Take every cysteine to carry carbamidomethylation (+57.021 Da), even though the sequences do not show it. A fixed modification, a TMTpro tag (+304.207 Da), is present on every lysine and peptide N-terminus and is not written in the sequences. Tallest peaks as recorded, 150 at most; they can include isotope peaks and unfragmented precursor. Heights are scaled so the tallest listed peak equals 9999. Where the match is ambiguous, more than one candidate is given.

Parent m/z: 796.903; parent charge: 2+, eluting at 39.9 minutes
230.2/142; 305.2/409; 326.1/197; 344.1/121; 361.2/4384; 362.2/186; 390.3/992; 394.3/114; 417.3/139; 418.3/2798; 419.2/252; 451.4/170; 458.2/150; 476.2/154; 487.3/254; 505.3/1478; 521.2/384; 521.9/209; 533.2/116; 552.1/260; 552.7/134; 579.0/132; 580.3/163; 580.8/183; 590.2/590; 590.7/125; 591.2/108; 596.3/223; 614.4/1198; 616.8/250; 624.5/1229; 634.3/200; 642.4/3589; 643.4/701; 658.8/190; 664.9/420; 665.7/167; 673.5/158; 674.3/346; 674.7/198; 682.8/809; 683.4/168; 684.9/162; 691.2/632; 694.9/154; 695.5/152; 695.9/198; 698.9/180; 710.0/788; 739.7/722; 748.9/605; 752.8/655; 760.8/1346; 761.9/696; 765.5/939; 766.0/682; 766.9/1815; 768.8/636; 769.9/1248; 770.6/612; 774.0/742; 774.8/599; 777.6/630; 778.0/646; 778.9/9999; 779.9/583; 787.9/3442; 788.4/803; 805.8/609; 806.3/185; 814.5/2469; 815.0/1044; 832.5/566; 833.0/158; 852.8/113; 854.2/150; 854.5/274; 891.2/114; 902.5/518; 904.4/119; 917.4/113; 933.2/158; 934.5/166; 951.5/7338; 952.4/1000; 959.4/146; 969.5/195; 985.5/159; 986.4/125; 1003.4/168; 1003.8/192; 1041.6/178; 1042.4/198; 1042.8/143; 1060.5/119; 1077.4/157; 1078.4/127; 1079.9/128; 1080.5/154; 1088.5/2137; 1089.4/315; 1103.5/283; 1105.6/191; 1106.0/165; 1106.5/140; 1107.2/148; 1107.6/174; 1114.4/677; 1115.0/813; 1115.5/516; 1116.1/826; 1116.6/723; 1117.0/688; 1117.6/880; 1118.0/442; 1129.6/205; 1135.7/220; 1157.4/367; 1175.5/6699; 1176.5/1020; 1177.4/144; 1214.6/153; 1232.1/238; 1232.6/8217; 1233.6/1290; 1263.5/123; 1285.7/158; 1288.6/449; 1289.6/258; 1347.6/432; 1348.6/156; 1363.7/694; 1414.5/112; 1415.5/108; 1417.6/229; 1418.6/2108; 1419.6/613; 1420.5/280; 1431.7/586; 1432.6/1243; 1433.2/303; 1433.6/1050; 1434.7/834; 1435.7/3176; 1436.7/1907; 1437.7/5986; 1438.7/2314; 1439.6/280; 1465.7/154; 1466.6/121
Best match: ISHPYTGGDGER
Match confidence: near certain, 99%
Other possibilities: none in contention
PTMs: only the fixed ones; Formula: C62[13C]7H106N18[15N]2O23; Monoisotopic mass: 1591.7915 Da; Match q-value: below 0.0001; From protein: WD40 domain protein beta Propeller (KY5_5701, A0A291QG87); Position in protein: 201-212; Neutral mass: 1591.791 Da; Residues whose order the peaks leave open: none
Ions assigned:
m/z 361.2: y3
m/z 362.2: y3 M+1
m/z 390.3: a1
m/z 418.3: b1
m/z 419.2: b1 M+1
m/z 487.3: b2-H2O
m/z 505.3: b2
m/z 590.2: y6
m/z 614.4: a3
m/z 624.5: b3-H2O
m/z 642.4: b3
m/z 643.4: b3 M+1
m/z 674.3: y7-NH3
m/z 691.2: y7
m/z 787.9: parent-H2O(2+)
m/z 854.5: y8
m/z 902.5: b5
m/z 951.5: y9
m/z 952.4: y9 M+1
m/z 1088.5: y10
m/z 1089.4: y10 M+1
m/z 1117.6: b8
m/z 1157.4: y11-H2O
m/z 1175.5: y11
m/z 1176.5: y11 M+1
m/z 1232.6: b9
m/z 1233.6: b9 M+1
m/z 1289.6: b10
m/z 1418.6: b11
m/z 1419.6: b11 M+1

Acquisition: The sample was sourced from Streptomyces formicae. Conditions of this sample: material: whole-cell biomass; medium: SFM agar; time: 5 days growth. Digestion enzyme: trypsin. Which instrument and fragmentation? Orbitrap Eclipse and CID. MS2 resolution: low (0.5 m/z tolerance).